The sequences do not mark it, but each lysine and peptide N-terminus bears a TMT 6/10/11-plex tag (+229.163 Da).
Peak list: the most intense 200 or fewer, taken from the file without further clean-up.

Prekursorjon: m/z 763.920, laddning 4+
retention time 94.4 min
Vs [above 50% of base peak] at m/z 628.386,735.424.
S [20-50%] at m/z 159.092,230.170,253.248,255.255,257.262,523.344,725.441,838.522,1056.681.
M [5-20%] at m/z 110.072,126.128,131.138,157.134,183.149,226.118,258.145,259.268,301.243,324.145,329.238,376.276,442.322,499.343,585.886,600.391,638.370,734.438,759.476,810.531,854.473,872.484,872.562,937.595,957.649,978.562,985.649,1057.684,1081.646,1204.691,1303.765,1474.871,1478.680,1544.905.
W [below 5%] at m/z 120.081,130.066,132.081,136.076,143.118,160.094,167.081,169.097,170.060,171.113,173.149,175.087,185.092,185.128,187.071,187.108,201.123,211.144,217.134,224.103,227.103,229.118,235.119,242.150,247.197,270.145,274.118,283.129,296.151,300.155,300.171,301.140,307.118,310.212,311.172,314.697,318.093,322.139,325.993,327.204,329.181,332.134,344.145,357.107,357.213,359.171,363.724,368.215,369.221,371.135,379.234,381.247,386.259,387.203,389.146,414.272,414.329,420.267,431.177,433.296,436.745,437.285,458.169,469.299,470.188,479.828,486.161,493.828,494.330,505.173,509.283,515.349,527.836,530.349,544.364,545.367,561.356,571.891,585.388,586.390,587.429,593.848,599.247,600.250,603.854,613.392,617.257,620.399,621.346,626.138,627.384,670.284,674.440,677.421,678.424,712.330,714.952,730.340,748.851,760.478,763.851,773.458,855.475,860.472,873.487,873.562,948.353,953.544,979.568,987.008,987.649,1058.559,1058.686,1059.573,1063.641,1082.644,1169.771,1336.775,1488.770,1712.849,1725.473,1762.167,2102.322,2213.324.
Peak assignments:
  376.276 y1 +K
  523.344 y2 +F
  638.370 y3 +D
  735.424 y4 +P
  368.215 y4²⁺
  872.484 y5 +H
  436.745 y5²⁺
  1058.559 y6 +W
  329.238 b1 +V
  442.322 b2 +I
  499.343 b3 +G
  628.386 b4 +E
  725.441 b5 +P
  838.522 b6 +I
  937.595 b7 +V
  1081.646 b9 +SG
  621.346 y3-NH3
  854.473 y5-H2O
  1063.641 b9-H2O
  301.243 a1
  414.329 a2
  600.391 a4
  810.531 a6
  143.118 IG-CO internal
  157.134 LA-CO internal
  169.097 VS-H2O internal
  171.113 IG internal
  183.149 PI-CO internal
  185.128 LA internal
  187.071 GE internal
  187.108 VS internal
  201.123 LD-CO internal
  211.144 PI internal
  227.103 EP internal
  229.118 LD internal
  235.119 HP internal
  242.150 GLA internal
  258.145 SGL internal
  274.118 SW internal
  296.151 WH-CO internal
  300.155 IGE internal
  300.171 WL internal
  310.212 PIV internal
  318.093 DDS internal
  324.145 WH internal
  329.181 SGLA internal
  344.145 LDD internal
  357.213 IVSG internal
  371.135 DSW-H2O internal
  387.203 SWL internal
  389.146 DSW internal
  431.177 LDDS internal
  110.072 Imm-H
  120.081 Imm-F
  159.092 Imm-W
  230.170 cleaved tag
  126.128 reporter ion
  131.138 reporter ion
  160.094 Imm-W iso1
  855.475 y5-H2O iso1
  873.487 y5 iso1
  1082.644 b9 iso1
Leading candidate: VIGEPIVSGLALDDSWLWHPDFK
Reliability: 0.99
Modified residues: only the fixed ones
Explained intensity: 59%
Backbone bonds with an ion: 14 of 22
Taxon: Pisum sativum
Measured neutral mass: 3051.651 Da
Order not shown by the fragments: S8-G9, L10-L17

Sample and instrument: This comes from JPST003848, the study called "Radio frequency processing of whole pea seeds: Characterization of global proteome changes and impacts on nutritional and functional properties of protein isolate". The sample comes from Lathyrus oleraceus subsp. oleraceus. Enzyme: trypsin. Measured on Q Exactive.